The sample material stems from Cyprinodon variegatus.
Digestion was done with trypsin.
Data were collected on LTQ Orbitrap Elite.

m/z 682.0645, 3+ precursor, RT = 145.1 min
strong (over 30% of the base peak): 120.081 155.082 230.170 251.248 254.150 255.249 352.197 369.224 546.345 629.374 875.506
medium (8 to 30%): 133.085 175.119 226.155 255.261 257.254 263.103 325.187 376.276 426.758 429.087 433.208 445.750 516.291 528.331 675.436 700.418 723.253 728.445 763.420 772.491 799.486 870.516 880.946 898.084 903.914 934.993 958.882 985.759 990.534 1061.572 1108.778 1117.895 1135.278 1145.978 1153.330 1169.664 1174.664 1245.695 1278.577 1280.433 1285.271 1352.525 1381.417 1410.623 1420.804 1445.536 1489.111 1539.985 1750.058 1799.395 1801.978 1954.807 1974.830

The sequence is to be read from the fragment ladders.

Precursor at m/z 682.0645 and 3+, hence neutral mass 2043.172 Da.

Start at 19.018 (water plus a proton) and follow the y series from the C-terminus:
y1 175.119: +156.101 = R
y3 369.224: +194.105 = a gap consistent with P + P
y4 516.291: +147.067 = F
y5 629.374: +113.083 = L/I
y6 728.445: +99.071 = V
y7 875.506: +147.061 = F
y8 990.534: +115.028 = D
y9 1061.572: +71.038 = A
y10 1174.664: +113.092 = L/I
y11 1245.695: +71.031 = A
What remains between the final y ion and the whole peptide (MH+)? 798.48 = an unassigned stretch

b series read N-terminus first; origin at a proton (1.007):
b? 546.345: +545.338 = an unassigned stretch
b? 700.418: +154.073 = a gap that could be G + P
b? 799.486: +99.068 = V
b? 870.516: +71.030 = A
b? 1169.664: +299.148 = a gap that could be L/I + W

What the steps support is <545.338><154.073>VALADFVLF<194.105>R; they leave the rest open. I and L are not distinguished.

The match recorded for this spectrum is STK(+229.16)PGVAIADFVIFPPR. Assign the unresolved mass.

545.338 = STK(+229.16) (calculated 545.338)
154.073 = PG (calculated 154.074)
194.105 = PP (calculated 194.106)
Peptide mass: 2043.172 Da (calculated).

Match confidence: very high, 99%
What each peak is: {"175.119": "y1", "369.224": "y3", "516.291": "y4", "629.374": "y5", "728.445": "y6", "875.506": "y7", "990.534": "y8", "1061.572": "y9", "1174.664": "y10", "1245.695": "y11", "546.345": "b3", "700.418": "b5", "799.486": "b6", "870.516": "b7", "1169.664": "b10", "352.197": "y3-NH3", "528.331": "b3-H2O", "426.758": "b7-H2O++", "254.150": "PGV internal", "325.187": "PGVA internal", "433.208": "ADFV internal", "120.081": "immonium F", "230.170": "whole tag"}